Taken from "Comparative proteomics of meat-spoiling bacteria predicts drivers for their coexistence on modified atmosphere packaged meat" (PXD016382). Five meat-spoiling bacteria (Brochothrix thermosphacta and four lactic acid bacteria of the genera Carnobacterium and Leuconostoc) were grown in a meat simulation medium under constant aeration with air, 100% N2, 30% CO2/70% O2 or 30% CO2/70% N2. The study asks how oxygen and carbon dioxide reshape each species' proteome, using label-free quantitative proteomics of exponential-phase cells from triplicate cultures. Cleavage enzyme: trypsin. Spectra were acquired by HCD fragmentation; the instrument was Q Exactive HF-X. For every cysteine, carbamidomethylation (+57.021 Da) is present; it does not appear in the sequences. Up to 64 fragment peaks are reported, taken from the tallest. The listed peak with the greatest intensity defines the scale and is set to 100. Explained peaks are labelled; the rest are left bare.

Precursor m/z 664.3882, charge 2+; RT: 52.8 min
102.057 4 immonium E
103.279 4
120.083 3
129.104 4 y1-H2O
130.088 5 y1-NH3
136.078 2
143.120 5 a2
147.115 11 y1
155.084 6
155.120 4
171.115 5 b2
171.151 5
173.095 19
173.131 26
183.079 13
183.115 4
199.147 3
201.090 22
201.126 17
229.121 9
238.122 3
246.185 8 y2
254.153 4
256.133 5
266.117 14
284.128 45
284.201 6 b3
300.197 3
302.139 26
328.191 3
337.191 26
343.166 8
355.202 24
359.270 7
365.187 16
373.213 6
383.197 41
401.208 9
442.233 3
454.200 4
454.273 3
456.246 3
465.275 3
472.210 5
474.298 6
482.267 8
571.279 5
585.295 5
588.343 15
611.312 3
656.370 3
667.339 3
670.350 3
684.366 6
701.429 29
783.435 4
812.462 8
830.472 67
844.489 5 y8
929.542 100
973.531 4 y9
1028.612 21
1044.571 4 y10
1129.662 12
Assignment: GILAEGAEVIEVK, 0.80
Neutral mass: 1326.762 Da